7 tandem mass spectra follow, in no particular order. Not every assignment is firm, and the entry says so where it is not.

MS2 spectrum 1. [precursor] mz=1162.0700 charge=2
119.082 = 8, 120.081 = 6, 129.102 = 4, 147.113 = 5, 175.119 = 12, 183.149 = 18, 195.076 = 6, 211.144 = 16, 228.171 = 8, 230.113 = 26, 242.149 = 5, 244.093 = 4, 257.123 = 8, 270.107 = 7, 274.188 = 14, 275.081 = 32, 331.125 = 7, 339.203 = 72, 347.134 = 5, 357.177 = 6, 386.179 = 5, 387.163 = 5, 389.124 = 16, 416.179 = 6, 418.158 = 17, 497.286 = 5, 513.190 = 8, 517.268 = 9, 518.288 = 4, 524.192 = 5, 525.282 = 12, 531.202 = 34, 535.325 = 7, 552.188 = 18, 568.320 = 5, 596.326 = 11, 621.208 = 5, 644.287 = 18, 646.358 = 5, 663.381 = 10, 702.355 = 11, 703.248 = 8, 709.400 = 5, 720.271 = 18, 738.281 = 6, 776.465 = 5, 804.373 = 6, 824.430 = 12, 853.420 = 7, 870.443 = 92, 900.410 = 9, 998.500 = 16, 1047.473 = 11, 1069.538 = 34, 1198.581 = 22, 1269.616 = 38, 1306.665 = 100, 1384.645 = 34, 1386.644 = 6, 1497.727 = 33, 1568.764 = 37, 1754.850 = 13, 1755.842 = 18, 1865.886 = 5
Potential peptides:
1. TQPLQ[Deamidated]WALDAEAQPAGGAGGEVR	favoured, 65%
2. TQPLQWALDAEAQPAGGAGGEVR selected as M+1	outside chance, 20%
3. other	outside chance, 15%
A deamidated peptide is hard to tell from a heavier isotope of the unmodified one.
Fragment ions (best match): 175.12 y1, 230.11 b2, 244.09 GGE internal, 257.12 AGGA internal, 274.19 y2, 339.20 QPL internal, 387.16 Q[Deamidated]WA internal, 517.27 y5, 702.36 y8, 853.42 y10-NH3, 870.44 y10, 998.50 y11, 1069.54 y12, 1198.58 y13, 1269.62 y14, 1384.65 y15, 1497.73 y16, 1568.76 y17, 1754.85 y18, 1755.84 y18 iso1, 1865.89 y19-H2O

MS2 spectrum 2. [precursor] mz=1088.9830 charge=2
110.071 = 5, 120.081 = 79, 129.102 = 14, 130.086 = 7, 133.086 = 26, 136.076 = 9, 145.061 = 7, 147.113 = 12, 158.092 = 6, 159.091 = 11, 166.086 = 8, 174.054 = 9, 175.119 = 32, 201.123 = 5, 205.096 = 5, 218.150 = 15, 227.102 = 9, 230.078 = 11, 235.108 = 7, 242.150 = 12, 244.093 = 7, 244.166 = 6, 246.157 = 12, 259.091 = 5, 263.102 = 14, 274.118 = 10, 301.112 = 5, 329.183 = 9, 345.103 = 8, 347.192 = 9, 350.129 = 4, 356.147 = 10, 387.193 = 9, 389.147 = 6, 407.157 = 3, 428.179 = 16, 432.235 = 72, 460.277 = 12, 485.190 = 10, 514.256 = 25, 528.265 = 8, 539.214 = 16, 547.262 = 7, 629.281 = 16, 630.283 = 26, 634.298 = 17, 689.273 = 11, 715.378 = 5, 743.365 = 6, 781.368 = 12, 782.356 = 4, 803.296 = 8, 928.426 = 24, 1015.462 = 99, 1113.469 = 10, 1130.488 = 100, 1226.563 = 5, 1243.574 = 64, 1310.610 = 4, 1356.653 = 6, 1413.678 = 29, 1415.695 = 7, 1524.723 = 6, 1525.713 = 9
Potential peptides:
1. GSFDGGDQGLLN[Deamidated]SFFSDWAR	secure, 99%
Fragment ions: 120.08 imm. F, 145.06 b2, 158.09 y1-NH3, 159.09 imm. W, 175.12 y1, 230.08 DGG internal, 235.11 SF internal, 244.09 DQ internal, 246.16 y2, 263.10 FD internal, 274.12 b3-H2O, 301.11 GDQ internal, 345.10 DGGD internal, 389.15 b4-H2O, 407.16 b4, 432.24 y3, 547.26 y4, 634.30 y5, 781.37 y6, 803.30 b9-H2O, 928.43 y7, 1015.46 y8, 1113.47 y9-NH3, 1130.49 y9, 1243.57 y10, 1356.65 y11, 1413.68 y12, 1524.72 y13-NH3

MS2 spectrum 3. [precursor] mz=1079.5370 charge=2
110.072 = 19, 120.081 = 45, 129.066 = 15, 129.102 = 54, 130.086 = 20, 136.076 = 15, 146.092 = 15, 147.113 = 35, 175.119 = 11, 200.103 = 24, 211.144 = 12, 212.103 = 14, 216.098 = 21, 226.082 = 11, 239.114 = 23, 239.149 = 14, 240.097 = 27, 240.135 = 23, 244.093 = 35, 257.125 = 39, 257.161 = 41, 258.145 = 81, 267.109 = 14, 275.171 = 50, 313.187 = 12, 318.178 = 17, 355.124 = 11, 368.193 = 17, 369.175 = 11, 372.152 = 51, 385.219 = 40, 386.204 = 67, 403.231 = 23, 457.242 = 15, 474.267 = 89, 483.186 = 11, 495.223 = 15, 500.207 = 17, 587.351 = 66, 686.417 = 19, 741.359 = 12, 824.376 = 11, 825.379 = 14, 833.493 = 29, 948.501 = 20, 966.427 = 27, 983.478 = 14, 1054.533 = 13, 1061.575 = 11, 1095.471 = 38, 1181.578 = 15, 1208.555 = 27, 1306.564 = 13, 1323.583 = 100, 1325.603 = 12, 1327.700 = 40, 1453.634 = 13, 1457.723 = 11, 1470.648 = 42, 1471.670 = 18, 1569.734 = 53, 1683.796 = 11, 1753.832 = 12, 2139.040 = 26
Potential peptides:
1. NEQQSLEHELDFVLAQQK selected as M+2	secure, 99%
Fragment ions: 110.07 imm. H, 120.08 imm. F, 129.10 y1-H2O, 130.09 y1-NH3, 147.11 y1, 200.10 AQ internal, 216.10 a2, 226.08 b2-H2O, 239.11 EH-CO internal, 244.09 b2, 257.13 QQ internal, 257.16 y2-H2O, 258.15 y2-NH3, 267.11 EH internal, 275.17 y2, 313.19 LAQ internal, 355.12 b3-NH3, 372.15 b3, 385.22 y3-H2O, 386.20 y3-NH3, 403.23 y3, 457.24 y4-NH3, 474.27 y4, 483.19 b4-NH3, 495.22 HELD internal, 500.21 b4, 587.35 y5, 686.42 y6, 833.49 y7, 966.43 b8, 1095.47 b9, 1208.56 b10, 1306.56 b11-NH3, 1323.58 b11, 1327.70 y11, 1453.63 b12-NH3, 1470.65 b12, 1753.83 b15

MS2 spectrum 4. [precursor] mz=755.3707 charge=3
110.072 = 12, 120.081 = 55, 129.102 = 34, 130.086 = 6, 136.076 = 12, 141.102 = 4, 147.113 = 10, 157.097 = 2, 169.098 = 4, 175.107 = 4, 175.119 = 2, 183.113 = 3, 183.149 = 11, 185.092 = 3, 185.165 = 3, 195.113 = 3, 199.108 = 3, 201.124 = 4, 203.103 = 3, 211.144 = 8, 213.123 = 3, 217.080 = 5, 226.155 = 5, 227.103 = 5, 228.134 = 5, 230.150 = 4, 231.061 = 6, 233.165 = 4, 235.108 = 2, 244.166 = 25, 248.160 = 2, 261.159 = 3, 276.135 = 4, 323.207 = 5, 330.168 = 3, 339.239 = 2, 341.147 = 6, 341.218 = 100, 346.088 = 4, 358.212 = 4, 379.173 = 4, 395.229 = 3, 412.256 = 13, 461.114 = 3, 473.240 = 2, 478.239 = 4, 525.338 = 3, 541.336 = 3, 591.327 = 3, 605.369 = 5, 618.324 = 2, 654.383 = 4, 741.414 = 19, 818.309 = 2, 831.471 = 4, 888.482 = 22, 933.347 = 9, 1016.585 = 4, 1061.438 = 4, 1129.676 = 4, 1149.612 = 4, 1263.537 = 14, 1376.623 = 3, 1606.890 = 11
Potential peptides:
1. TTKPIFDDDDDLFSEIAPPK	secure, 99%
Fragment ions: 120.08 imm. F, 129.10 y1-H2O, 130.09 y1-NH3, 141.10 AP-CO internal, 147.11 y1, 157.10 b3-H2O++, 169.10 AP internal, 175.11 a2, 183.15 PI-CO internal, 185.09 b2-H2O, 195.11 PP internal, 203.10 b2, 211.14 PI internal, 217.08 SE internal, 226.16 y2-H2O, 230.15 TK internal, 231.06 DD internal, 233.17 IF-CO internal, 235.11 FS internal, 244.17 y2, 261.16 IF internal, 323.21 y3-H2O, 330.17 SEI internal, 339.24 KPI internal, 341.22 y3, 346.09 DDD internal, 358.21 PIF internal, 395.23 y4-NH3, 412.26 y4, 461.11 DDDD internal, 473.24 PIFD internal, 525.34 y5, 541.34 b5, 654.38 y6, 741.41 y7, 888.48 y8, 1263.54 b11, 1376.62 b12

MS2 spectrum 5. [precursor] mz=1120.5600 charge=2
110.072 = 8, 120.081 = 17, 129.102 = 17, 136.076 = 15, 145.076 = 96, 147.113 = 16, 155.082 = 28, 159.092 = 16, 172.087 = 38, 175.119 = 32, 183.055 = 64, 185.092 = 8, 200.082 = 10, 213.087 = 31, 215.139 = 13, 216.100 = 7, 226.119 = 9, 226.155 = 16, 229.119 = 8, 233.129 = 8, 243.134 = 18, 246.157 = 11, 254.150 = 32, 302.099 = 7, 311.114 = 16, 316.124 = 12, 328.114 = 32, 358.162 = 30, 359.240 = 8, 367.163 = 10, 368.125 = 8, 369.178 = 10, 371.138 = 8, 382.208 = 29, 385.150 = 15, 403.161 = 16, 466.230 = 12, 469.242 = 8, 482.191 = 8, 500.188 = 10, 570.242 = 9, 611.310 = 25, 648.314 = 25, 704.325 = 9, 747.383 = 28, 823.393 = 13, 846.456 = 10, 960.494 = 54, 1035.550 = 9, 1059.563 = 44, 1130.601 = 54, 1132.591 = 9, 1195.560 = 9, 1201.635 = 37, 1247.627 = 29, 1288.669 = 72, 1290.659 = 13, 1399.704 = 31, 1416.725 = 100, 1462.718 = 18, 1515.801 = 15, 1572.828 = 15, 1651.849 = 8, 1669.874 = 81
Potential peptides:
1. LEDPDPGVQSAAVNVVC[Carbamidomethyl]ELAR selected as M+1	secure, 99%
Fragment ions: 155.08 PG internal, 175.12 y1, 185.09 DP-CO internal, 213.09 DP internal, 215.14 a2, 216.10 QS internal, 243.13 b2, 246.16 y2, 254.15 PGV internal, 328.11 DPD internal, 358.16 b3, 359.24 y3, 367.16 PDPG internal, 369.18 DPGV internal, 382.21 PGVQ internal, 466.23 PDPGV internal, 469.24 PGVQS internal, 570.24 b5, 648.31 y5, 747.38 y6, 846.46 y7, 960.49 y8, 1059.56 y9, 1130.60 y10, 1201.64 y11, 1288.67 y12, 1399.70 y13-NH3, 1416.73 y13, 1515.80 y14, 1572.83 y15, 1651.85 y16-H2O, 1669.87 y16

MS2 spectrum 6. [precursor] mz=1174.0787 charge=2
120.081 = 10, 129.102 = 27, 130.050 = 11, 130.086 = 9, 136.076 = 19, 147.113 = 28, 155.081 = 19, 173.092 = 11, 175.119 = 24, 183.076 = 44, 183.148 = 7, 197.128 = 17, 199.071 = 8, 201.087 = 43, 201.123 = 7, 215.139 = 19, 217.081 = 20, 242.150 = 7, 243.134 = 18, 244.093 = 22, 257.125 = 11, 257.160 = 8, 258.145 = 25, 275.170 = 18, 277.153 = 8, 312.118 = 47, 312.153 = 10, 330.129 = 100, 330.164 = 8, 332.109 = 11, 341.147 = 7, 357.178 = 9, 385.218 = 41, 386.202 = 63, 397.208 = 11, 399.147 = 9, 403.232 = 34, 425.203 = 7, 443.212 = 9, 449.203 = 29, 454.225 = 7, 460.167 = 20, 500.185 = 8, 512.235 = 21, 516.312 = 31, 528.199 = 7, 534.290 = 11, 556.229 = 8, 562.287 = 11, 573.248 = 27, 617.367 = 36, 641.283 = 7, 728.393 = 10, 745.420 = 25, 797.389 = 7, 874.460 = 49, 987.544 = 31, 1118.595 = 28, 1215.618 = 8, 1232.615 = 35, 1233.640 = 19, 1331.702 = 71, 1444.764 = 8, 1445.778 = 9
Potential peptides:
1. EAEISEDQIVNMIEQTIQQK selected as M+1	secure, 99%
Fragment ions: 129.10 y1-H2O, 130.09 y1-NH3, 147.11 y1, 173.09 a2, 183.08 b2-H2O, 197.13 TI-H2O internal, 199.07 SE-H2O internal, 201.09 b2, 201.12 IS internal, 215.14 TI internal, 217.08 SE internal, 242.15 QI internal, 243.13 EI internal, 244.09 DQ internal, 257.13 QQ internal, 257.16 y2-H2O, 258.15 y2-NH3, 275.17 y2, 312.12 b3-H2O, 312.15 EIS-H2O internal, 330.13 b3, 330.16 EIS internal, 332.11 SED internal, 357.18 DQI internal, 385.22 y3-H2O, 386.20 y3-NH3, 403.23 y3, 425.20 b4-H2O, 443.21 b4, 460.17 SEDQ internal, 512.24 b5-H2O, 516.31 y4, 617.37 y5, 641.28 b6-H2O, 728.39 y6-NH3, 745.42 y6, 874.46 y7, 987.54 y8, 1118.60 y9, 1232.62 y10, 1331.70 y11, 1444.76 y12, 1445.78 y12 iso1

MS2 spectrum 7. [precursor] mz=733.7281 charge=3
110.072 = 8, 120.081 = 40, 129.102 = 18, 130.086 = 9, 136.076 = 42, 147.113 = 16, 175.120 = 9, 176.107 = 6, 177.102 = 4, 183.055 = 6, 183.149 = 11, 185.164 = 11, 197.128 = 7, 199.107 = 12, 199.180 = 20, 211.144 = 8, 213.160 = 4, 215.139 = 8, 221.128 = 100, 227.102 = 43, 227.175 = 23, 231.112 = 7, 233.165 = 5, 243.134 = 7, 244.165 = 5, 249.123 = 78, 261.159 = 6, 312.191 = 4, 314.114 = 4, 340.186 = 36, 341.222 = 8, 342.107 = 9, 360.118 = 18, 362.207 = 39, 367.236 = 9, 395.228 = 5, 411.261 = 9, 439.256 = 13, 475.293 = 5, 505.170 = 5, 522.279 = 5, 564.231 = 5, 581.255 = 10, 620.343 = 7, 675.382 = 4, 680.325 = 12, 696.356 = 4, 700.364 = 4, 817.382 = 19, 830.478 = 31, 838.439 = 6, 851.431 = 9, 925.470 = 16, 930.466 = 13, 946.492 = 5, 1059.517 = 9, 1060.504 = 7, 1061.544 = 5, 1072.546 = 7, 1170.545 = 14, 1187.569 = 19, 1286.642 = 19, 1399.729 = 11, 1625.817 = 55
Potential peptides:
1. TFLIVPELVQELHVW[Dioxidation]TDK	probable, 85%
2. other	outside chance, 15%
Fragment ions: 110.07 imm. H, 120.08 imm. F, 129.10 y1-H2O, 130.09 y1-NH3, 147.11 y1, 185.16 IV-CO internal, 197.13 VP internal, 199.11 PE-CO internal, 199.18 LI-CO internal, 213.16 IV internal, 215.14 EL-CO internal, 221.13 a2, 227.10 PE internal, 227.18 LI internal, 231.11 b2-H2O, 233.17 FL-CO internal, 243.13 EL internal, 249.12 b2, 261.16 FL internal, 340.19 PEL internal, 362.21 b3, 439.26 IVPE internal, 475.29 b4, 564.23 y4-NH3, 581.26 y4, 680.33 y5, 696.36 PELVQE internal, 700.36 y11++, 817.38 y6, 930.47 y7, 1059.52 y8, 1170.55 y9-NH3, 1187.57 y9, 1286.64 y10, 1399.73 y11, 1625.82 y13

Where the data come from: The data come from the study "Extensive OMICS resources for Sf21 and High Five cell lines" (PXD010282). Organisms in this study: Spodoptera frugiperda and Trichoplusia ni. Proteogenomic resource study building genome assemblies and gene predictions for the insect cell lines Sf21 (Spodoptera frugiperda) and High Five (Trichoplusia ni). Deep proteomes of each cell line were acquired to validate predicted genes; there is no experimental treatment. Proteins were proteolysed with trypsin. These are deconvoluted peaks, so an ion of higher charge, the precursor included, can appear at its 1+ m/z.